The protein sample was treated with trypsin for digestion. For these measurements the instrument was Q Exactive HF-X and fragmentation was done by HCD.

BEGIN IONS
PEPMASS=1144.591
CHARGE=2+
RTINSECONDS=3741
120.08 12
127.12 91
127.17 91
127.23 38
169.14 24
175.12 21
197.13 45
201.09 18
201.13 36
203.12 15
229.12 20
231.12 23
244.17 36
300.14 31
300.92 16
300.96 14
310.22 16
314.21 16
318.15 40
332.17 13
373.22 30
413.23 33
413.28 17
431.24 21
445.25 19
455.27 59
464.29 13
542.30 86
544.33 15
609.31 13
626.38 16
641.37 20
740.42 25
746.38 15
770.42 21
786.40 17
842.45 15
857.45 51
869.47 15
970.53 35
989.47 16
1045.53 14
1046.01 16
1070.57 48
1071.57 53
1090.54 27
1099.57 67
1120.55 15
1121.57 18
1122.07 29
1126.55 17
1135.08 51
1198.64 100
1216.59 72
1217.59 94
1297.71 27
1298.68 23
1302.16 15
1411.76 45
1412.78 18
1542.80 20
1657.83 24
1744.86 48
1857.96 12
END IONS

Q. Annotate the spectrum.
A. 1198.64 = y11, 542.30 = y5, 1099.57 = y10, 455.27 = y4, 857.45 = y8, 1744.86 = y16, 1411.76 = y13, 318.15 = b3, 244.17 = y2, 201.13 = SL internal, 970.53 = y9, 413.23 = b4-H2O, 300.14 = b3-H2O, 1090.54 = b10, 1297.71 = y12, 1657.83 = y15, 231.12 = b2, 770.42 = y7, 431.24 = b4, 1542.80 = y14, 229.12 = VE internal, 641.37 = y6, 445.25 = MSLL internal, 314.21 = SLL internal, 544.33 = b5, 746.38 = b7, 203.12 = a2, 332.17 = MSL internal, 1857.96 = y17

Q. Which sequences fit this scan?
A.
- VMSLLSDMNVVELSEVSPNPK (99%)

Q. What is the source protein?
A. NADH-dependent butanol dehydrogenase A (C122C_1198, A0ABM9UZW7, Leuconostoc gasicomitatum), residues 53 to 73 (not unique: other genes encoding it, 1).

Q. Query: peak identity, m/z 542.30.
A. The peak at m/z 542.30 is y5: the last 5 residues (SPNPK), charge 1+.

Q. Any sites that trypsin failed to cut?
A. Count: 0.

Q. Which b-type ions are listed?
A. b2, b3, b4, b5, b7 and b10.